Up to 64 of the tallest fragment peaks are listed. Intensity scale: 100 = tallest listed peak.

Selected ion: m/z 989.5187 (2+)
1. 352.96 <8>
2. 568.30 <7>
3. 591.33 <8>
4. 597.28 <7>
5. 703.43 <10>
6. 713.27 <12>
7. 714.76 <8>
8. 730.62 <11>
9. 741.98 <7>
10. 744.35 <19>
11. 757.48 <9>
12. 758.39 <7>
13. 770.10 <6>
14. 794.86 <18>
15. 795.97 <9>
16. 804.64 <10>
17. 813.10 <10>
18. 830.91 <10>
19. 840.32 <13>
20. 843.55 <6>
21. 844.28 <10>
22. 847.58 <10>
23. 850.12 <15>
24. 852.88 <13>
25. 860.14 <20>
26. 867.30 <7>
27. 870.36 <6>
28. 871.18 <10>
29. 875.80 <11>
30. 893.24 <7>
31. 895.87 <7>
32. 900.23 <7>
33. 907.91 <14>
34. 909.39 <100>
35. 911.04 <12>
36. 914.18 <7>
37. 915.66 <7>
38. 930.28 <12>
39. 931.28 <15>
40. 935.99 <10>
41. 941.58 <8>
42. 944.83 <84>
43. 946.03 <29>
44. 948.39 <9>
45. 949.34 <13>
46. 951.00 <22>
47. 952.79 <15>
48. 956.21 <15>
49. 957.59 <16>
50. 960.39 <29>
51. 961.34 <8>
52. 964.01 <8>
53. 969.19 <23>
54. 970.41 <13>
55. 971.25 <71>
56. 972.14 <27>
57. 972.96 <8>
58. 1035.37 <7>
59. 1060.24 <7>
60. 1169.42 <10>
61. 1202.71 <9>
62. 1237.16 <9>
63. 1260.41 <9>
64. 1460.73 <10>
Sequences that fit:
1. [+304.2071]-GVGIISEGNETVEDIAA, probability 85%
2. other, probability 15%
Modifications: a TMTpro tag on the N-terminus
Calculated mass: 1977.0227 Da
Share of listed intensity explained: 7%
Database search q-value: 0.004
Specificity: one end was not made by the enzyme
Residues the ladder does not order: G1-I5, S6-E7, G8-N9, E10-A17
Annotation:
744.35	b5
847.58	y8
960.39	b7
1460.73	y14 or b12

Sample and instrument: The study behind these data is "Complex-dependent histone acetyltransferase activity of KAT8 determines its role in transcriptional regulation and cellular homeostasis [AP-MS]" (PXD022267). This sample is of Homo sapiens origin. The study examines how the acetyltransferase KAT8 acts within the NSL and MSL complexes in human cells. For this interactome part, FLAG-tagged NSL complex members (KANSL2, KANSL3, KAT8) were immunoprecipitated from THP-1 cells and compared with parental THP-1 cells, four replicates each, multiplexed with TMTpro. Enzyme used for proteolysis: trypsin. Fragment spectra were generated by CID and measured on Orbitrap Fusion Lumos. MS2 resolution: low (0.5 m/z tolerance).